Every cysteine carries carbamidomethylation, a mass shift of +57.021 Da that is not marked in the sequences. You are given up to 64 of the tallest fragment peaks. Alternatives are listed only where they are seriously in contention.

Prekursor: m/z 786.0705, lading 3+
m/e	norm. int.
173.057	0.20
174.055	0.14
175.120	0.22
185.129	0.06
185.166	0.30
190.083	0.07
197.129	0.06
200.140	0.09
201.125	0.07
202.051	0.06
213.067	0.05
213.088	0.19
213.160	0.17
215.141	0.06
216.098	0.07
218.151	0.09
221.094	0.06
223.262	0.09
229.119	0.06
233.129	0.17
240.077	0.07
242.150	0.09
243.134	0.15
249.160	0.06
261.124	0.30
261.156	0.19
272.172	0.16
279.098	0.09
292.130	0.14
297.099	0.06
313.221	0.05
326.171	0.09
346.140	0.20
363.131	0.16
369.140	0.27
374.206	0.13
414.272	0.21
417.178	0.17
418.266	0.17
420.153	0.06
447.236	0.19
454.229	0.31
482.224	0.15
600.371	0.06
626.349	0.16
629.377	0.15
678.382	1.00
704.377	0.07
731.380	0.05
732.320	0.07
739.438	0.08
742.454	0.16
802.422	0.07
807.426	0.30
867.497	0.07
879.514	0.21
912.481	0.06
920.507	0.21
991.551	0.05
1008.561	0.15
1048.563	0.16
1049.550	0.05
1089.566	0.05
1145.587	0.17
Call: KATLPDLQYDYGALEPYISAK [confident, 99%]
Formula: C109H166N24O34
Theoretical neutral mass: 2355.1998 Da
Precursor error: -4.3 ppm
Backbone bonds with an ion: 13 of 20
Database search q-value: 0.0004
Organism: Sordaria macrospora
Annotation: 200.140 (b2); 201.125 (y2-NH3); 218.151 (y2); 242.150 (int. GAL); 292.130 (int. YGA); 326.171 (int. LPD); 374.206 (int. PYI); 414.272 (b4); 418.266 (y4); 454.229 (int. PDLQ); 626.349 (b6); 678.382 (y6); 732.320 (int. PDLQYD); 739.438 (b7); 807.426 (y7); 867.497 (b8); 920.507 (y8); 991.551 (y9); 1048.563 (y10); 1145.587 (b10)

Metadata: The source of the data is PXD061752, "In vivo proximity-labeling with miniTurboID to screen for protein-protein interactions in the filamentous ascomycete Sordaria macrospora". The sample comes from Sordaria macrospora. Experimental condition: material: mycelium, biotin affinity-enriched proteins; medium: Biomalt maize medium. The enzyme used for digestion was trypsin. The mass spectrometer was Q Exactive HF. Fragment m/z values are singly charged equivalents where a charge could be assigned, and as recorded otherwise.